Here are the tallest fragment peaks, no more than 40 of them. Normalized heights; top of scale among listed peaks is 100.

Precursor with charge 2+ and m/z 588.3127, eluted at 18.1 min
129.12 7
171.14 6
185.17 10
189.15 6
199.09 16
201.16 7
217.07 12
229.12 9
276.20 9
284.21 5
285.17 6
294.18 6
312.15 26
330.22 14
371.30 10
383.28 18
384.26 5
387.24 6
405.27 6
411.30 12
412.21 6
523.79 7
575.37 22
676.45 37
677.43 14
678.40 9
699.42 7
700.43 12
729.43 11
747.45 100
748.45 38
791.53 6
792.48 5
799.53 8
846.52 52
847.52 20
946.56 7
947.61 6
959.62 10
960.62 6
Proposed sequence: ESLVATGLEEK
Est. probability: 99%
Share of listed intensity explained: 74%
Cleavages seen: 8 of 10
Source protein: OBG-type G domain-containing protein (Nmar_0980, A9A3E4)
Species: Nitrosopumilus maritimus
Order taken from the database: G7-L8, E10-K11
Fragment ions: y2 = 276.20 | y3 = 405.27 | y5 = 575.37 | y6 = 676.45 | y7 = 747.45 | y8 = 846.52 | y9 = 959.62 | y10++ = 523.79 | b2 = 217.07 | b3 = 330.22 | y1-H2O = 129.12 | y3-H2O = 387.24 | y7-H2O = 729.43 | b2-H2O = 199.09 | b3-H2O = 312.15 | b4-H2O = 411.30 | a2 = 189.15 | y6 M+1 = 677.43 | y7 M+1 = 748.45 | y8 M+1 = 847.52 | y9 M+1 = 960.62

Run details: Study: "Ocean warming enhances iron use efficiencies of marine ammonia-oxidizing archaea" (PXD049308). The sample derives from Nitrosopumilus maritimus SCM1. The sample: strain: SCM1; material: whole cells; medium: trace metal clean medium with 1 mM ammonia. The proteins had been digested by trypsin. Acquired on Orbitrap Fusion. Fragments were measured at unit resolution, so match them within 0.5 m/z.